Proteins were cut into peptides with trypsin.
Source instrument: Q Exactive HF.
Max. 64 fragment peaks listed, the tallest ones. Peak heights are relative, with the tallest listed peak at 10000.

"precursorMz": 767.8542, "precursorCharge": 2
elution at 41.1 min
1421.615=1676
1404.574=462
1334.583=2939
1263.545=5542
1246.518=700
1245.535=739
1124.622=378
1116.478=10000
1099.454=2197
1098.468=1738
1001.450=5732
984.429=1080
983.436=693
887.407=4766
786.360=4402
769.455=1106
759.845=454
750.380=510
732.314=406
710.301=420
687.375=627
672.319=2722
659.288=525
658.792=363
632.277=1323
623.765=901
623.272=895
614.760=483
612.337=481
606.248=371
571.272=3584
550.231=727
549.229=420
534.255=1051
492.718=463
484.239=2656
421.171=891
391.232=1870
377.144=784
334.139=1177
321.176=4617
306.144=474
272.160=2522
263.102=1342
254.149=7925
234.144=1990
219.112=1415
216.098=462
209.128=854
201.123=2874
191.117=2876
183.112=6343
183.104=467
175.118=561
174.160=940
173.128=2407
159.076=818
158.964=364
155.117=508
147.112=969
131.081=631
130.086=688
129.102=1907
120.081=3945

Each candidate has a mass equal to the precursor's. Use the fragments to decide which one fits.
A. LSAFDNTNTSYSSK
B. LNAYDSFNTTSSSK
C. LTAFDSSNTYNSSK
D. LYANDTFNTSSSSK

A.

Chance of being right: 0.99
Interpreted peaks: 120.081 immonium F | 129.102 y1-H2O | 130.086 y1-NH3 | 131.081 SA-CO internal | 147.112 y1 | 159.076 SA internal | 173.128 a2 | 183.112 b2-H2O | 191.117 AF-CO internal | 201.123 b2 | 216.098 NT internal | 219.112 AF internal | 234.144 y2 | 254.149 b3-H2O | 263.102 FD internal | 272.160 b3 | 306.144 SAF internal | 321.176 y3 | 334.139 AFD internal | 377.144 FDN internal | 421.171 SAFD internal | 484.239 y4 | 492.718 y9-NH3^2+ | 534.255 b5 | 550.231 y10-NH3^2+ | 571.272 y5 | 623.272 y11-H2O^2+ | 623.765 y11-NH3^2+ | 632.277 y11^2+ | 658.792 y12-H2O^2+ | 659.288 y12-NH3^2+ | 672.319 y6 | 732.314 b7-NH3 | 786.360 y7 | 887.407 y8 | 983.436 y9-H2O | 984.429 y9-NH3 | 1001.450 y9 | 1098.468 y10-H2O | 1099.454 y10-NH3 | 1116.478 y10 | 1245.535 y11-H2O | 1246.518 y11-NH3 | 1263.545 y11 | 1334.583 y12 | 1421.615 y13